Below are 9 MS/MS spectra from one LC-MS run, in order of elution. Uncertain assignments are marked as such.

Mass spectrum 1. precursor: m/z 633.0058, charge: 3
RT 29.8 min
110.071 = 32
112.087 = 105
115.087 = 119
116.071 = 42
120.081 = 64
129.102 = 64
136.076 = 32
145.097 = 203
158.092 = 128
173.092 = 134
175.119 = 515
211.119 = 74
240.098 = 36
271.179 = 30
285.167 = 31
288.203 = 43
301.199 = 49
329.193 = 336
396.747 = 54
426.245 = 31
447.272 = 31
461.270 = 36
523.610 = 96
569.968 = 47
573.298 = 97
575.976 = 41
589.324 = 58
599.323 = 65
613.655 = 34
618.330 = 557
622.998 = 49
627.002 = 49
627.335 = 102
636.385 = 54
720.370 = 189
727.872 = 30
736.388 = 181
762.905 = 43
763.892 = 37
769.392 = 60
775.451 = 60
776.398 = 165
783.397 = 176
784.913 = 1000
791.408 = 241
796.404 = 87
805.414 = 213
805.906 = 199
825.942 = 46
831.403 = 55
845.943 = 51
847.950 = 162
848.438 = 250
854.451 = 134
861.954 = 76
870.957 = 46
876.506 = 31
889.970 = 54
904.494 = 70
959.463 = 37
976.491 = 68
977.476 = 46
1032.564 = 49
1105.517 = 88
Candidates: {"TARPPLREQQFN(-nh3)STIR": "70%", "anything else": "30%"}
Marked peaks:
110.071 = 32 unassigned
112.087 = 105 imm(R-NH3)
115.087 = 119 unassigned
116.071 = 42 unassigned
120.081 = 64 imm(F)
129.102 = 64 unassigned
136.076 = 32 unassigned
145.097 = 203 a_2
158.092 = 128 y_1-NH3
173.092 = 134 b_2
175.119 = 515 y_1
211.119 = 74 unassigned
240.098 = 36 unassigned
271.179 = 30 y_2-NH3
285.167 = 31 unassigned
288.203 = 43 y_2
301.199 = 49 a_3
329.193 = 336 b_3
396.747 = 54 b_7^2
426.245 = 31 b_4
447.272 = 31 unassigned
461.270 = 36 b_8^2
523.610 = 96 y_13^3
569.968 = 47 unassigned
573.298 = 97 y_5
575.976 = 41 unassigned
589.324 = 58 b_10^2
599.323 = 65 y_15^3
613.655 = 34 unassigned
618.330 = 557 unassigned
622.998 = 49 unassigned
627.002 = 49 precursor-H2O^3
627.335 = 102 precursor-NH3^3
636.385 = 54 b_6
720.370 = 189 y_6
727.872 = 30 y_12-NH3^2
736.388 = 181 y_12^2
762.905 = 43 unassigned
763.892 = 37 unassigned
769.392 = 60 unassigned
775.451 = 60 b_7-NH3
776.398 = 165 y_13-NH3^2
783.397 = 176 unassigned
784.913 = 1000 y_13^2
791.408 = 241 unassigned
796.404 = 87 b_14-H2O^2
805.414 = 213 b_14^2
805.906 = 199 unassigned
825.942 = 46 unassigned
831.403 = 55 y_7-NH3
845.943 = 51 unassigned
847.950 = 162 unassigned
848.438 = 250 y_7
854.451 = 134 y_14-NH3^2
861.954 = 76 b_15^2
870.957 = 46 unassigned
876.506 = 31 unassigned
889.970 = 54 y_15-NH3^2
904.494 = 70 b_8-NH3
959.463 = 37 y_8-NH3
976.491 = 68 y_8
977.476 = 46 unassigned
1032.564 = 49 b_9-NH3
1105.517 = 88 y_9

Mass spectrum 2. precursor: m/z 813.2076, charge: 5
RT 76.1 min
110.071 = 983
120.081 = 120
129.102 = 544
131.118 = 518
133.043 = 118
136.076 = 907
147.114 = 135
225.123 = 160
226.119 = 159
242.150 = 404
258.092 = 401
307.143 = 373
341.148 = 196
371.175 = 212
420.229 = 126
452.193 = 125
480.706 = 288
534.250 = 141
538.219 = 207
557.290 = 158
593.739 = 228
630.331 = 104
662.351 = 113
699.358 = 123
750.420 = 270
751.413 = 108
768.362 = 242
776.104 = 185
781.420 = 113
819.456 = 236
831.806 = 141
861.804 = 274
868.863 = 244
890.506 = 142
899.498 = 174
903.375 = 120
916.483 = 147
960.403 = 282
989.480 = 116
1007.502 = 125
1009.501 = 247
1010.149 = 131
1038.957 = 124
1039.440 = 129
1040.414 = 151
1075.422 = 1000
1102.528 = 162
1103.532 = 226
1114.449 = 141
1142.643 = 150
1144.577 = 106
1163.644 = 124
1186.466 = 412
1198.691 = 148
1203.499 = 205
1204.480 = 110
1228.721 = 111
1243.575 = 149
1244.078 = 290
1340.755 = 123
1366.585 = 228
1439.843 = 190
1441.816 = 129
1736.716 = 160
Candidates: {"LQGSMLKPSSLVVVHPLAKPGADPC(cam)LYQN(deam)GGC(cam)EHIC(cam)K": "90%"}
Backbone bonds with an ion: 17 of 36
Organism: Homo sapiens
Marked peaks:
110.071 = 983 imm(H)
120.081 = 120 unassigned
129.102 = 544 y_1-H2O
131.118 = 518 unassigned
133.043 = 118 imm(C(cam))
136.076 = 907 imm(Y)
147.114 = 135 y_1
225.123 = 160 b_2-NH3
226.119 = 159 internal PGA
242.150 = 404 b_2
258.092 = 401 internal PC(cam)
307.143 = 373 y_2
341.148 = 196 internal PGAD
371.175 = 212 internal PC(cam)L
420.229 = 126 y_3
452.193 = 125 y_7^2
480.706 = 288 y_8^2
534.250 = 141 unassigned
538.219 = 207 y_9^2
557.290 = 158 y_4
593.739 = 228 y_10-NH3^2
630.331 = 104 b_6
662.351 = 113 unassigned
699.358 = 123 unassigned
750.420 = 270 unassigned
751.413 = 108 unassigned
768.362 = 242 unassigned
776.104 = 185 b_23^3
781.420 = 113 unassigned
819.456 = 236 unassigned
831.806 = 141 unassigned
861.804 = 274 b_25^3
868.863 = 244 y_14^2
890.506 = 142 unassigned
899.498 = 174 b_26^3
903.375 = 120 y_7
916.483 = 147 unassigned
960.403 = 282 y_8
989.480 = 116 unassigned
1007.502 = 125 unassigned
1009.501 = 247 unassigned
1010.149 = 131 unassigned
1038.957 = 124 unassigned
1039.440 = 129 unassigned
1040.414 = 151 unassigned
1075.422 = 1000 y_9
1102.528 = 162 unassigned
1103.532 = 226 unassigned
1114.449 = 141 unassigned
1142.643 = 150 b_11
1144.577 = 106 unassigned
1163.644 = 124 b_23^2
1186.466 = 412 y_10-NH3
1198.691 = 148 unassigned
1203.499 = 205 y_10
1204.480 = 110 unassigned
1228.721 = 111 unassigned
1243.575 = 149 y_22^2
1244.078 = 290 y_22^2+i
1340.755 = 123 b_13
1366.585 = 228 unassigned
1439.843 = 190 b_14
1441.816 = 129 unassigned
1736.716 = 160 y_14

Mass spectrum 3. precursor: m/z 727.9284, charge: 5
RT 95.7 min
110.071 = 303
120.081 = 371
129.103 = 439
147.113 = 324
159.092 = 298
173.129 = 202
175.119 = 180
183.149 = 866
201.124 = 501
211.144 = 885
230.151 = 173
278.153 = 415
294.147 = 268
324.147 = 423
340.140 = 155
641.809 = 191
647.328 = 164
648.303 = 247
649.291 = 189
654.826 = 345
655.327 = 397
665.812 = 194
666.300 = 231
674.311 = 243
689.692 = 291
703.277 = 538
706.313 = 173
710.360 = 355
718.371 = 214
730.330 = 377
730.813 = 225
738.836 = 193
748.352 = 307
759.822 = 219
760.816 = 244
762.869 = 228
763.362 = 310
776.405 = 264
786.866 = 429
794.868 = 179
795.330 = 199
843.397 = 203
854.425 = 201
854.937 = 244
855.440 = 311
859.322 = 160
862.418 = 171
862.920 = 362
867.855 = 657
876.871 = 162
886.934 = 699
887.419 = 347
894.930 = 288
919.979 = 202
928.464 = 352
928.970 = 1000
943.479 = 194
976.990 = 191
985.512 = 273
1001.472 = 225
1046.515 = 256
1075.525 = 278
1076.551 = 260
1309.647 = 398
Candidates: {"WHC(cam)QC(cam)KQDFN(deam)ITDISLLEHRLEC(cam)GANDM(ox)K": "60%", "WHC(cam)Q(deam)C(cam)KQDFNITDISLLEHRLEC(cam)GANDM(ox)K": "10%", "WHC(cam)QC(cam)KQ(deam)DFNITDISLLEHRLEC(cam)GANDM(ox)K": "10%", "W(ox)HC(cam)Q(deam)C(cam)KQDFNITDISLLEHRLEC(cam)GANDMK": "5%"}
Organism: Homo sapiens
Marked peaks under the best match:
110.071 = 303 imm(H)
120.081 = 371 imm(F)
129.103 = 439 y_1-H2O
147.113 = 324 y_1
159.092 = 298 imm(W)
173.129 = 202 unassigned
175.119 = 180 unassigned
183.149 = 866 unassigned
201.124 = 501 unassigned
211.144 = 885 unassigned
230.151 = 173 y_2-CH4SO
278.153 = 415 unassigned
294.147 = 268 y_2
324.147 = 423 b_2
340.140 = 155 unassigned
641.809 = 191 unassigned
647.328 = 164 unassigned
648.303 = 247 unassigned
649.291 = 189 unassigned
654.826 = 345 unassigned
655.327 = 397 unassigned
665.812 = 194 unassigned
666.300 = 231 unassigned
674.311 = 243 unassigned
689.692 = 291 unassigned
703.277 = 538 b_10^2
706.313 = 173 unassigned
710.360 = 355 unassigned
718.371 = 214 unassigned
730.330 = 377 unassigned
730.813 = 225 unassigned
738.836 = 193 unassigned
748.352 = 307 unassigned
759.822 = 219 b_11^2
760.816 = 244 unassigned
762.869 = 228 y_13-CH4SO^2
763.362 = 310 unassigned
776.405 = 264 unassigned
786.866 = 429 unassigned
794.868 = 179 y_13^2
795.330 = 199 unassigned
843.397 = 203 unassigned
854.425 = 201 unassigned
854.937 = 244 unassigned
855.440 = 311 unassigned
859.322 = 160 unassigned
862.418 = 171 unassigned
862.920 = 362 unassigned
867.855 = 657 b_13^2
876.871 = 162 unassigned
886.934 = 699 unassigned
887.419 = 347 unassigned
894.930 = 288 y_15^2
919.979 = 202 unassigned
928.464 = 352 unassigned
928.970 = 1000 unassigned
943.479 = 194 unassigned
976.990 = 191 unassigned
985.512 = 273 unassigned
1001.472 = 225 unassigned
1046.515 = 256 unassigned
1075.525 = 278 unassigned
1076.551 = 260 unassigned
1309.647 = 398 unassigned

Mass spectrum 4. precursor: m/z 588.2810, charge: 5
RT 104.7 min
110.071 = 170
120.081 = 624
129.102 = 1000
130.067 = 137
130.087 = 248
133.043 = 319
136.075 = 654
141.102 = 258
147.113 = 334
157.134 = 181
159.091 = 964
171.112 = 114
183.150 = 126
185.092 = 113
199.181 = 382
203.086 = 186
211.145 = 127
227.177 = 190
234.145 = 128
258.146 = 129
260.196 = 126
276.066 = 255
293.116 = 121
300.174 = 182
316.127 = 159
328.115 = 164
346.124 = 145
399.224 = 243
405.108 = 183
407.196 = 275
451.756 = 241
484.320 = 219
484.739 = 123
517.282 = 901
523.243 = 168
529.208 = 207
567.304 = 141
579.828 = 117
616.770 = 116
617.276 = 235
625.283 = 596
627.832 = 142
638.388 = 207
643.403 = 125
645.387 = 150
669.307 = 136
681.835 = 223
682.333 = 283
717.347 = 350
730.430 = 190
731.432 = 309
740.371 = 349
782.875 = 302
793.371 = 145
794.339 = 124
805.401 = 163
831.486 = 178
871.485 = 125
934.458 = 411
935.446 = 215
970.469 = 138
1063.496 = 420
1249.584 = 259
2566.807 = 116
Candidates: {"LKELPGVC(cam)N(deam)ETMMALWEEC(cam)KPC(cam)LK": "50%", "LKELPGVC(cam)NETMMALWEEC(cam)KPC(cam)LK selected as M+1": "35%"}
Organism: Homo sapiens
Marked peaks under the best match:
110.071 = 170 unassigned
120.081 = 624 unassigned
129.102 = 1000 y_1-H2O
130.067 = 137 unassigned
130.087 = 248 y_1-NH3
133.043 = 319 imm(C(cam))
136.075 = 654 unassigned
141.102 = 258 unassigned
147.113 = 334 y_1
157.134 = 181 unassigned
159.091 = 964 imm(W)
171.112 = 114 unassigned
183.150 = 126 unassigned
185.092 = 113 unassigned
199.181 = 382 unassigned
203.086 = 186 unassigned
211.145 = 127 unassigned
227.177 = 190 unassigned
234.145 = 128 b_4-NH3^2
258.146 = 129 unassigned
260.196 = 126 y_2
276.066 = 255 unassigned
293.116 = 121 unassigned
300.174 = 182 unassigned
316.127 = 159 unassigned
328.115 = 164 internal N(deam)ET-H2O
346.124 = 145 internal N(deam)ET
399.224 = 243 unassigned
405.108 = 183 internal C(cam)N(deam)E
407.196 = 275 unassigned
451.756 = 241 unassigned
484.320 = 219 b_4
484.739 = 123 unassigned
517.282 = 901 y_4
523.243 = 168 y_8-H2O^2
529.208 = 207 internal PGVC(cam)N(deam)
567.304 = 141 unassigned
579.828 = 117 unassigned
616.770 = 116 y_9-NH3^2
617.276 = 235 unassigned
625.283 = 596 y_9^2
627.832 = 142 unassigned
638.388 = 207 b_6
643.403 = 125 unassigned
645.387 = 150 y_5
669.307 = 136 unassigned
681.835 = 223 y_10^2
682.333 = 283 y_10^2+i
717.347 = 350 y_11^2
730.430 = 190 unassigned
731.432 = 309 unassigned
740.371 = 349 unassigned
782.875 = 302 y_12^2
793.371 = 145 unassigned
794.339 = 124 unassigned
805.401 = 163 y_6
831.486 = 178 unassigned
871.485 = 125 unassigned
934.458 = 411 y_7
935.446 = 215 unassigned
970.469 = 138 unassigned
1063.496 = 420 y_8
1249.584 = 259 y_9
2566.807 = 116 unassigned

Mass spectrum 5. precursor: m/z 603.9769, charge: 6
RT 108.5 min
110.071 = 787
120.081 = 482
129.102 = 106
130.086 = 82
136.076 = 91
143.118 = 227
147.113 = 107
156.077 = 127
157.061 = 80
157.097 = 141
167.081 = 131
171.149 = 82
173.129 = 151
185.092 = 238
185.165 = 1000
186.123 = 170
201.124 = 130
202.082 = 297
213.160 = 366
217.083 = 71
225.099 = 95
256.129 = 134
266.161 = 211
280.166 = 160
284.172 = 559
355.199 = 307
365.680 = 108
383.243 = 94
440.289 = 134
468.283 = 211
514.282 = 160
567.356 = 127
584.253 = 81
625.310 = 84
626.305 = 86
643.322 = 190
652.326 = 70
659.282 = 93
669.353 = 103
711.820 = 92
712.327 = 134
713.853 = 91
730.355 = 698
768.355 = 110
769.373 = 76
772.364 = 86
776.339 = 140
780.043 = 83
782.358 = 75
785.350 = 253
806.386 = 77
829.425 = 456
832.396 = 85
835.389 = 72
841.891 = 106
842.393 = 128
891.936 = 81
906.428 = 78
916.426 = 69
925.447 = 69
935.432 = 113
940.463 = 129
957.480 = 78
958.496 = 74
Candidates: {"VLPSLGISN(deam)VFTSHADLSGISNHSNIQVSEMVHK": "30%", "VLPSLGISNVFTSHADLSGISN(deam)HSNIQVSEMVHK": "25%", "VLPSLGISNVFTSHADLSGISNHSN(deam)IQVSEMVHK": "20%", "anything else": "25%"}
Marked peaks under the best match:
110.071 = 787 imm(H)
120.081 = 482 imm(F)
129.102 = 106 y_1-H2O
130.086 = 82 y_1-NH3
136.076 = 91 unassigned
143.118 = 227 unassigned
147.113 = 107 y_1
156.077 = 127 unassigned
157.061 = 80 unassigned
157.097 = 141 internal PS-CO
167.081 = 131 internal PS-H2O
171.149 = 82 unassigned
173.129 = 151 internal SL-CO
185.092 = 238 internal PS
185.165 = 1000 a_2
186.123 = 170 unassigned
201.124 = 130 internal SL
202.082 = 297 internal SN
213.160 = 366 b_2
217.083 = 71 internal SE
225.099 = 95 internal SH
256.129 = 134 unassigned
266.161 = 211 y_2-H2O
280.166 = 160 unassigned
284.172 = 559 y_2
355.199 = 307 internal PSLG
365.680 = 108 y_6^2
383.243 = 94 y_3
440.289 = 134 unassigned
468.283 = 211 internal PSLGI
514.282 = 160 y_4
567.356 = 127 b_6
584.253 = 81 unassigned
625.310 = 84 y_5-H2O
626.305 = 86 unassigned
643.322 = 190 y_5
652.326 = 70 unassigned
659.282 = 93 unassigned
669.353 = 103 unassigned
711.820 = 92 unassigned
712.327 = 134 unassigned
713.853 = 91 unassigned
730.355 = 698 y_6
768.355 = 110 unassigned
769.373 = 76 unassigned
772.364 = 86 unassigned
776.339 = 140 unassigned
780.043 = 83 unassigned
782.358 = 75 unassigned
785.350 = 253 unassigned
806.386 = 77 unassigned
829.425 = 456 y_7
832.396 = 85 unassigned
835.389 = 72 unassigned
841.891 = 106 unassigned
842.393 = 128 unassigned
891.936 = 81 unassigned
906.428 = 78 unassigned
916.426 = 69 unassigned
925.447 = 69 y_17-NH3^2
935.432 = 113 unassigned
940.463 = 129 y_8-NH3
957.480 = 78 y_8
958.496 = 74 unassigned

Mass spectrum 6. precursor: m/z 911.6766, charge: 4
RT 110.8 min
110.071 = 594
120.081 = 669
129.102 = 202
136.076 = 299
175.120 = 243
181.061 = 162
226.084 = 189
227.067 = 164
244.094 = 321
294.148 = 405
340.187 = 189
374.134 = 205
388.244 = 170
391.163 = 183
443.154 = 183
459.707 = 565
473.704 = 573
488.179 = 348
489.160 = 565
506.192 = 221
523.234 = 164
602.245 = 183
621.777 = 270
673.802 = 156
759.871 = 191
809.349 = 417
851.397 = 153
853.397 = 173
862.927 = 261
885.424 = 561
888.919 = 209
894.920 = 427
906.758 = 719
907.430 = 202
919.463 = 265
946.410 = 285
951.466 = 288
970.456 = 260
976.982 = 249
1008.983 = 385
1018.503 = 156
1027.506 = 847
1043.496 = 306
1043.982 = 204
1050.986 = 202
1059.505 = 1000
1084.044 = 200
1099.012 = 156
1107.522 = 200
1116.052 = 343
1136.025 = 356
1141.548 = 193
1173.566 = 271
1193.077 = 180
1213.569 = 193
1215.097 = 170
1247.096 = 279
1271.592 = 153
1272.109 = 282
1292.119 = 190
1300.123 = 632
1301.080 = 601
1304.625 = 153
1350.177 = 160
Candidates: {"DTDRFSSHVGGTLGQFYQEVLW(diox)GSPAASDDGRR": "30%", "anything else": "70%"}
Marked peaks:
110.071 = 594 imm(H)
120.081 = 669 imm(F)
129.102 = 202 unassigned
136.076 = 299 imm(Y)
175.120 = 243 y_1
181.061 = 162 unassigned
226.084 = 189 unassigned
227.067 = 164 unassigned
244.094 = 321 unassigned
294.148 = 405 unassigned
340.187 = 189 unassigned
374.134 = 205 unassigned
388.244 = 170 y_3
391.163 = 183 unassigned
443.154 = 183 unassigned
459.707 = 565 unassigned
473.704 = 573 b_8^2
488.179 = 348 unassigned
489.160 = 565 unassigned
506.192 = 221 unassigned
523.234 = 164 b_9^2
602.245 = 183 unassigned
621.777 = 270 b_12-H2O^2
673.802 = 156 unassigned
759.871 = 191 y_14^2
809.349 = 417 b_7
851.397 = 153 unassigned
853.397 = 173 b_16^2
862.927 = 261 unassigned
885.424 = 561 unassigned
888.919 = 209 unassigned
894.920 = 427 unassigned
906.758 = 719 unassigned
907.430 = 202 precursor-NH3^4
919.463 = 265 unassigned
946.410 = 285 b_8
951.466 = 288 unassigned
970.456 = 260 unassigned
976.982 = 249 unassigned
1008.983 = 385 unassigned
1018.503 = 156 unassigned
1027.506 = 847 unassigned
1043.496 = 306 y_18^2
1043.982 = 204 unassigned
1050.986 = 202 unassigned
1059.505 = 1000 unassigned
1084.044 = 200 unassigned
1099.012 = 156 y_19-NH3^2
1107.522 = 200 y_19^2
1116.052 = 343 unassigned
1136.025 = 356 y_20^2
1141.548 = 193 unassigned
1173.566 = 271 unassigned
1193.077 = 180 unassigned
1213.569 = 193 unassigned
1215.097 = 170 unassigned
1247.096 = 279 unassigned
1271.592 = 153 y_23^2
1272.109 = 282 unassigned
1292.119 = 190 unassigned
1300.123 = 632 y_24^2
1301.080 = 601 unassigned
1304.625 = 153 unassigned
1350.177 = 160 unassigned

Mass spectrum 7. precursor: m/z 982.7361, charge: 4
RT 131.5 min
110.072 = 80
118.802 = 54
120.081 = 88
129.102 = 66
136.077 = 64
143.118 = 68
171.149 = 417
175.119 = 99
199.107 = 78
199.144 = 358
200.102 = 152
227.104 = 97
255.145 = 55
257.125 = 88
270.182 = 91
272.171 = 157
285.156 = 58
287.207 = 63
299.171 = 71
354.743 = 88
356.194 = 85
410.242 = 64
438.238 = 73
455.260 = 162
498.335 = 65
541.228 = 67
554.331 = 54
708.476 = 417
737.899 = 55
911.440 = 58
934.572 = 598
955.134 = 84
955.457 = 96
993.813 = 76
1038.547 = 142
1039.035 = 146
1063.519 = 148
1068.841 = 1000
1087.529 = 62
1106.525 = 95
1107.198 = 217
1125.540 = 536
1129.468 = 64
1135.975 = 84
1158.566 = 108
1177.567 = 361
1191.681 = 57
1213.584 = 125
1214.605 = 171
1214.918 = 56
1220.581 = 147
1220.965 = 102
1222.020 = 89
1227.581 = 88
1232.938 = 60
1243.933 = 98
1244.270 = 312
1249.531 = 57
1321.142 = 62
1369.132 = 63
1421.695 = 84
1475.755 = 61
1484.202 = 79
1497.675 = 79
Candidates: {"VVAQGVGIPEDSIFTMADRGEC(cam)VPGEQEPEPILIPR plus a sodium ion in place of a proton (+21.982 Da), site not determined": "40%", "anything else": "60%"}
Marked peaks:
110.072 = 80 unassigned
118.802 = 54 unassigned
120.081 = 88 imm(F)
129.102 = 66 unassigned
136.077 = 64 unassigned
143.118 = 68 unassigned
171.149 = 417 a_2
175.119 = 99 y_1
199.107 = 78 internal EP-CO
199.144 = 358 b_2
200.102 = 152 internal AQ
227.104 = 97 internal EP
255.145 = 55 y_2-NH3
257.125 = 88 internal AQG
270.182 = 91 b_3
272.171 = 157 y_2
285.156 = 58 internal QGV
287.207 = 63 unassigned
299.171 = 71 internal VAQ
354.743 = 88 y_6^2
356.194 = 85 internal VAQG
410.242 = 64 unassigned
438.238 = 73 b_5-NH3
455.260 = 162 b_5
498.335 = 65 y_4
541.228 = 67 internal PGEQE
554.331 = 54 b_6
708.476 = 417 y_6
737.899 = 55 y_13^2
911.440 = 58 unassigned
934.572 = 598 y_8
955.134 = 84 unassigned
955.457 = 96 unassigned
993.813 = 76 unassigned
1038.547 = 142 y_18^2
1039.035 = 146 unassigned
1063.519 = 148 unassigned
1068.841 = 1000 y_28^3
1087.529 = 62 b_11
1106.525 = 95 y_29^3
1107.198 = 217 unassigned
1125.540 = 536 y_30^3
1129.468 = 64 unassigned
1135.975 = 84 unassigned
1158.566 = 108 y_31^3
1177.567 = 361 y_32^3
1191.681 = 57 y_10
1213.584 = 125 unassigned
1214.605 = 171 unassigned
1214.918 = 56 unassigned
1220.581 = 147 unassigned
1220.965 = 102 unassigned
1222.020 = 89 unassigned
1227.581 = 88 b_23^2
1232.938 = 60 unassigned
1243.933 = 98 y_34^3
1244.270 = 312 y_34^3+i
1249.531 = 57 unassigned
1321.142 = 62 y_23^2
1369.132 = 63 b_26^2
1421.695 = 84 unassigned
1475.755 = 61 unassigned
1484.202 = 79 unassigned
1497.675 = 79 b_28^2

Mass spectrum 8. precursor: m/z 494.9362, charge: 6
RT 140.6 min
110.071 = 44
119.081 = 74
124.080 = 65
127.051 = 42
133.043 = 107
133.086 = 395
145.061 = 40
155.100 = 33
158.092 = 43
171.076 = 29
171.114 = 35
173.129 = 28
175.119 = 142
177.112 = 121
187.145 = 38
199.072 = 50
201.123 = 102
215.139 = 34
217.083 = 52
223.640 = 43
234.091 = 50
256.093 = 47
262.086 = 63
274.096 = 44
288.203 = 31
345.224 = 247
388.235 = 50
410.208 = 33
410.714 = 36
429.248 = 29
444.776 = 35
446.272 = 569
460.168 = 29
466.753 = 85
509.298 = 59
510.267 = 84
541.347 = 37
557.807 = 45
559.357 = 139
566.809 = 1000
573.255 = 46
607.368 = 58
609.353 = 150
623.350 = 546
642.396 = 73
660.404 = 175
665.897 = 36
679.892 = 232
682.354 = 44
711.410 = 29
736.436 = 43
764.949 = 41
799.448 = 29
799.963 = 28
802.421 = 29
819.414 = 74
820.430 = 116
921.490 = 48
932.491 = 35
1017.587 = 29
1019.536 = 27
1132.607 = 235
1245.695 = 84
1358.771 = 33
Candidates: {"LSLHRPALEDLLLGSEAN(deam)LTC(cam)TLTGLR": "90%"}
Backbone bonds with an ion: 18 of 26
Marked peaks:
110.071 = 44 imm(H)
119.081 = 74 unassigned
124.080 = 65 unassigned
127.051 = 42 internal GS-H2O
133.043 = 107 imm(C(cam))
133.086 = 395 unassigned
145.061 = 40 internal GS
155.100 = 33 unassigned
158.092 = 43 y_1-NH3
171.076 = 29 unassigned
171.114 = 35 internal LG
173.129 = 28 a_2
175.119 = 142 y_1
177.112 = 121 unassigned
187.145 = 38 internal LT-CO
199.072 = 50 internal SE-H2O
201.123 = 102 b_2
215.139 = 34 internal LT
217.083 = 52 internal SE
223.640 = 43 y_4^2
234.091 = 50 internal TC(cam)-CO
256.093 = 47 unassigned
262.086 = 63 internal TC(cam)
274.096 = 44 unassigned
288.203 = 31 y_2
345.224 = 247 y_3
388.235 = 50 b_7^2
410.208 = 33 unassigned
410.714 = 36 unassigned
429.248 = 29 y_4-NH3
444.776 = 35 b_8^2
446.272 = 569 y_4
460.168 = 29 unassigned
466.753 = 85 unassigned
509.298 = 59 b_9^2
510.267 = 84 unassigned
541.347 = 37 y_5-H2O
557.807 = 45 b_10-H2O^2
559.357 = 139 y_5
566.809 = 1000 b_10^2
573.255 = 46 unassigned
607.368 = 58 b_5
609.353 = 150 unassigned
623.350 = 546 b_11^2
642.396 = 73 y_6-H2O
660.404 = 175 y_6
665.897 = 36 unassigned
679.892 = 232 b_12^2
682.354 = 44 unassigned
711.410 = 29 unassigned
736.436 = 43 b_13^2
764.949 = 41 b_14^2
799.448 = 29 b_15-H2O^2
799.963 = 28 unassigned
802.421 = 29 y_7-H2O
819.414 = 74 unassigned
820.430 = 116 y_7
921.490 = 48 y_8
932.491 = 35 unassigned
1017.587 = 29 b_9
1019.536 = 27 unassigned
1132.607 = 235 b_10
1245.695 = 84 b_11
1358.771 = 33 b_12

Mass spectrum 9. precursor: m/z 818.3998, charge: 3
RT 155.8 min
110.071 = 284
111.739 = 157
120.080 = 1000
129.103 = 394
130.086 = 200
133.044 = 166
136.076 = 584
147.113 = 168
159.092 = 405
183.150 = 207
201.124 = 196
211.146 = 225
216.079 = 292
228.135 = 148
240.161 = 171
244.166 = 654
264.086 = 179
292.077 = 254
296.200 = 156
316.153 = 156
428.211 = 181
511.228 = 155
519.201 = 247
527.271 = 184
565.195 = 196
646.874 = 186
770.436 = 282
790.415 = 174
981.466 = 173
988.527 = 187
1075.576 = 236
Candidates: {"C(cam)MWSSALNSLN(deam)LSFAGLEQVPK": "45%", "C(cam)MWSSALN(deam)SLNLSFAGLEQVPK": "40%", "anything else": "15%"}
Organism: Homo sapiens
Marked peaks under the best match:
110.071 = 284 unassigned
111.739 = 157 unassigned
120.080 = 1000 imm(F)
129.103 = 394 y_1-H2O
130.086 = 200 y_1-NH3
133.044 = 166 a_1
136.076 = 584 unassigned
147.113 = 168 y_1
159.092 = 405 imm(W)
183.150 = 207 unassigned
201.124 = 196 internal SL
211.146 = 225 unassigned
216.079 = 292 unassigned
228.135 = 148 internal LN
240.161 = 171 unassigned
244.166 = 654 y_2
264.086 = 179 a_2
292.077 = 254 b_2
296.200 = 156 unassigned
316.153 = 156 unassigned
428.211 = 181 internal GLEQ
511.228 = 155 unassigned
519.201 = 247 unassigned
527.271 = 184 unassigned
565.195 = 196 b_4
646.874 = 186 unassigned
770.436 = 282 y_7
790.415 = 174 unassigned
981.466 = 173 unassigned
988.527 = 187 y_9
1075.576 = 236 y_10

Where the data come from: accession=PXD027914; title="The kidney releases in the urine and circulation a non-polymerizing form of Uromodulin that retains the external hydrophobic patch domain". Sample species: Homo sapiens. Sample conditions: material: urine; method: Orbitrap Exploris 480, FAIMS 3 compensation voltages, 180 min gradient. Proteolysis: trypsin. Precursors were fragmented using HCD.